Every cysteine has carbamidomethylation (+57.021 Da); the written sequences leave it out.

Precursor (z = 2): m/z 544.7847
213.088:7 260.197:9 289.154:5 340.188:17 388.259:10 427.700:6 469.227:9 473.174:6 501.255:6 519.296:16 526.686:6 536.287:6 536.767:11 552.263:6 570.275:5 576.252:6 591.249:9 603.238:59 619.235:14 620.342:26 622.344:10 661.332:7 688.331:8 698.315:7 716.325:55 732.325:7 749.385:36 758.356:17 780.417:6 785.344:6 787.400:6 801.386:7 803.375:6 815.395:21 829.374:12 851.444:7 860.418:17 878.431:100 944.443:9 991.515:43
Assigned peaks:
| m/z | ion |
|---|---|
| 519.296 | y5 |
| 620.342 | y6 |
| 749.385 | y7 |
| 878.431 | y8 |
| 340.188 | b3 |
| 469.227 | b4 |
| 570.275 | b5 |
| 860.418 | y8-H2O |
| 552.263 | b5-H2O |
Assignment: IPEETFGAPK, probability 80%; PIEETFGAPK, probability 10%
Measured neutral mass: 1087.555 Da

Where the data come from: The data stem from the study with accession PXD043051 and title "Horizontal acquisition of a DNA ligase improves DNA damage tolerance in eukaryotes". The biological source of the sample is Adineta vaga. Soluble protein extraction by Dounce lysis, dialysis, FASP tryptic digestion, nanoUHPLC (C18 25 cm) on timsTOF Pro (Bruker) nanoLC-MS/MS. Conditions of this sample: material: whole animal soluble protein extract. Peptides were generated by digestion with trypsin. Instrument | timsTOF Pro.